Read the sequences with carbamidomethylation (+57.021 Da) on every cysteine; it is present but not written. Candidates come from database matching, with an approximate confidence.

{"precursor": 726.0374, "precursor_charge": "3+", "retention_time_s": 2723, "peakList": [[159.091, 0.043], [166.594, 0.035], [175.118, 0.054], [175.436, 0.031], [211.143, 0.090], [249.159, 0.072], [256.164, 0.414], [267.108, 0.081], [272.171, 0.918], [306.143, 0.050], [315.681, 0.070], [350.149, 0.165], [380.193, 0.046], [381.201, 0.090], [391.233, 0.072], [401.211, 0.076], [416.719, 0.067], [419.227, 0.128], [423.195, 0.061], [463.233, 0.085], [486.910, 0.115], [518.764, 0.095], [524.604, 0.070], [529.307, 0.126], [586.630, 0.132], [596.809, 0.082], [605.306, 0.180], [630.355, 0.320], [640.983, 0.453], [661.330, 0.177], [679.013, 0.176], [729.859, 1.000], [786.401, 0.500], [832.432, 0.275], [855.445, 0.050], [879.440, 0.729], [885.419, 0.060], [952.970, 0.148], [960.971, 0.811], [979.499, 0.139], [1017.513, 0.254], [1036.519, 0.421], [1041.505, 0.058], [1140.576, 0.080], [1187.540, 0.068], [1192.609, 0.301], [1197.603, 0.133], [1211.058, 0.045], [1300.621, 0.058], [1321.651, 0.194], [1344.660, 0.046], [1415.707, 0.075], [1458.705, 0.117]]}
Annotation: 175.118 is y1 +R, 272.171 is y2 +P, 401.211 is y3 +E, 529.307 is y4 +K, 630.355 is y5 +T, 315.681 is y5++, 381.201 is y6++ +M, 832.432 is y7 +A, 416.719 is y7++, 979.499 is y8 +F, 1036.519 is y9 +G, 518.764 is y9++, 1192.609 is y11 +GV, 596.809 is y11++, 1321.651 is y12 +E, 661.330 is y12++, 1458.705 is y13 +H, 729.859 is y13++, 786.401 is y14++ +I, 879.440 is y15++ +W, 960.971 is y16++ +Y, 640.983 is y16+++, 1017.513 is y17++ +I, 256.164 is b3 +AAI, 419.227 is b4 +Y, 605.306 is b5 +W, 855.445 is b7 +IH, 1041.505 is b9 +EG, 1140.576 is b10 +V, 1197.603 is b11 +G, 1344.660 is b12 +F, 1415.707 is b13 +A, 952.970 is b17++, 391.233 is a4, 267.108 is HE internal, 350.149 is YW internal, 380.193 is IHE internal, 423.195 is HEGV internal, 463.233 is IYW internal, 159.091 is W immonium
Best hit: AAIYWIHEGVGFAMTKEPR
Est. probability: 99%
Mods: none
Formula: C101H150N26O26S
Theoretical neutral mass: 2175.0935 Da
Error: -1.5 ppm
Bonds covered: 17 of 18
Precursor neutral mass: 2175.090 Da
Residues the ladder does not order: none

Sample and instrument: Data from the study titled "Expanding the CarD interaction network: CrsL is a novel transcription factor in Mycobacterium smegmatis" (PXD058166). The sample was sourced from Mycolicibacterium smegmatis. Proteolysis: trypsin. MS2 spectra: HCD, acquired on Orbitrap Fusion Lumos.